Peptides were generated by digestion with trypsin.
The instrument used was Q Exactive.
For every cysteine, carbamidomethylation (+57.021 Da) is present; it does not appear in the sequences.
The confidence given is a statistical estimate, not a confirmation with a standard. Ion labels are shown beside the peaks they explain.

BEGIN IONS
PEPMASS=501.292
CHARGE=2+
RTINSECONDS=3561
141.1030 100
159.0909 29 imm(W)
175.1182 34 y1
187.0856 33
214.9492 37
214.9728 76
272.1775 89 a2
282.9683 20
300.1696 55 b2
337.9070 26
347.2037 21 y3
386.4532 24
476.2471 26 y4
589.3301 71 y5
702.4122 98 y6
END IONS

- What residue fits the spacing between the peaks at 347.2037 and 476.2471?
  The gap is 129.0434, which matches glutamate (E), residue mass 129.0426.

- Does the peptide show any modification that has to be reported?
  No modification to report.

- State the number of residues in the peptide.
  8 residues in total.

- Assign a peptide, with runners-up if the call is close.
  LWLIEATR (0.99)

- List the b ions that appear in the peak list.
  b2.